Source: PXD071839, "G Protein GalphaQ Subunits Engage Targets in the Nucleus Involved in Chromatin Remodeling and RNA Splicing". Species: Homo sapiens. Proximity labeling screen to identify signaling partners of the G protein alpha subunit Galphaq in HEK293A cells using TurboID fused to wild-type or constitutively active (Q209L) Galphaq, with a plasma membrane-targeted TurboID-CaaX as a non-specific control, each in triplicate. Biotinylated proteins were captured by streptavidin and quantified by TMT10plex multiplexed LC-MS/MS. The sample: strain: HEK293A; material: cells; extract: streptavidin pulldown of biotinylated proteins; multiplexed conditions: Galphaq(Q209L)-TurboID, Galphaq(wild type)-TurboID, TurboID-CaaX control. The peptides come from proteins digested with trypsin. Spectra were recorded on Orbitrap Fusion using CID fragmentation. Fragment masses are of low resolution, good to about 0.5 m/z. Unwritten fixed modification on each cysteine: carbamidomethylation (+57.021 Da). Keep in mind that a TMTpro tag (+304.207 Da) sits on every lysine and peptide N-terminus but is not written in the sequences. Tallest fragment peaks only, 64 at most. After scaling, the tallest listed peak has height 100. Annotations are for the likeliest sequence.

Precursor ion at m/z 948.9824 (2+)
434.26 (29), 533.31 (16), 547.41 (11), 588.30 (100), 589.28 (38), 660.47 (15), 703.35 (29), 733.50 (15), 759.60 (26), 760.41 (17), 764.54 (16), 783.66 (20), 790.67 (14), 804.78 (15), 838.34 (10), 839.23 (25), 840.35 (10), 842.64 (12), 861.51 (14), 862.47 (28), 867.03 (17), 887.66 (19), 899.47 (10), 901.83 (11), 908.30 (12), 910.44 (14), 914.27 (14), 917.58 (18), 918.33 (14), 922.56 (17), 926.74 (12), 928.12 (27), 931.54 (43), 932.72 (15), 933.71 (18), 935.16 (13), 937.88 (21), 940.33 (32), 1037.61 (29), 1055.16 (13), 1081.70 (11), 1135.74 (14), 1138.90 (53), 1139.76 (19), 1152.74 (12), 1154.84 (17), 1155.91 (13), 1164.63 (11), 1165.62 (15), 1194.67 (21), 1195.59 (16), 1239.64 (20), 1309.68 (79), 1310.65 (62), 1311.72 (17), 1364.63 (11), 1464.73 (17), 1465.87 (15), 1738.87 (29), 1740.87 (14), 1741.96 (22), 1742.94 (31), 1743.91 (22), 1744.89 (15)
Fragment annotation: 434.26 b(1), 533.31 b(2), 588.30 y(5), 589.28 y(5) isotope, 703.35 y(6), 733.50 b(4), 922.56 a(6), 940.33 precursor-H2O^2+, 1164.63 y(10), 1194.67 b(8), 1195.59 b(8) isotope, 1309.68 b(9), 1310.65 b(9) isotope, 1364.63 y(12)
Peptide call: EVSLGCMLN(deam)GQEVR
Posterior probability: 99%
Modified residues: deamidation on N9; Elemental formula: C72[13C]7H134N20[15N]2O27S2; Precursor error: +5.1 ppm; Intensity explained: 34%; Bond coverage: 5 of 13; Species: Homo sapiens; Precursor neutral mass: 1895.950 Da